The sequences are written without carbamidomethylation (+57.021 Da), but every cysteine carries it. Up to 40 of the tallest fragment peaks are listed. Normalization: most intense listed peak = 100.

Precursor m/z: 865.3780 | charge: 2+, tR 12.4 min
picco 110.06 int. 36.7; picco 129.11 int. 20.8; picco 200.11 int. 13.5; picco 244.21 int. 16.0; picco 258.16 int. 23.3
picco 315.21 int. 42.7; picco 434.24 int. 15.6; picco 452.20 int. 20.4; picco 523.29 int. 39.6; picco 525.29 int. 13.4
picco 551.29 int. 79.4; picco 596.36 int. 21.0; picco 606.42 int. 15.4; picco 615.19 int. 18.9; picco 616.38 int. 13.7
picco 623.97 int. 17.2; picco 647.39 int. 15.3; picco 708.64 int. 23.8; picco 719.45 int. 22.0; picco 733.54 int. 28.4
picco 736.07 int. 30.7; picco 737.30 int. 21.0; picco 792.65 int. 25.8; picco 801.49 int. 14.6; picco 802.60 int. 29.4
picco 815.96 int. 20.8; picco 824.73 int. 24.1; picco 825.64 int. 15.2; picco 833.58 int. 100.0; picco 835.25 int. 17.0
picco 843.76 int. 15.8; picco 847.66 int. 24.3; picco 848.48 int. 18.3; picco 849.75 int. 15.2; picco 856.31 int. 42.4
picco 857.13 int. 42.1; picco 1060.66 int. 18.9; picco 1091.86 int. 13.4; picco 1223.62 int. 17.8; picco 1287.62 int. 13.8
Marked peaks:
- 525.29: y4
- 596.36: y5 +A
- 733.54: y6 +H
- 1287.62: y10
- 708.64: y11^2 +K
- 200.11: b2 +AQ
- 315.21: b3 +D
- 606.42: b5 +KY
- 792.65: b13^2
- 129.11: y1-H2O
- 258.16: y2-NH3
- 856.31: prec-H2O^2
- 110.06: imm H
Peptide: AQDKYM[Oxidation]EDHASYQK (confident, 99%)
Mods: oxidation on M6; Calculated mass: 1728.7413 Da; Matched intensity: 32%; Bonds covered: 8 of 13; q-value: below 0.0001; Protein: PH domain-containing protein (TGME49_208340, S8GKP6); Protein positions: 1016-1029

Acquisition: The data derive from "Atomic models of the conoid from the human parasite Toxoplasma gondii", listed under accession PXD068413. Species sampled: Toxoplasma gondii. Proteins were cut into peptides with trypsin. Instrument | Orbitrap Eclipse. Expect fragment mass errors of up to 0.5 m/z.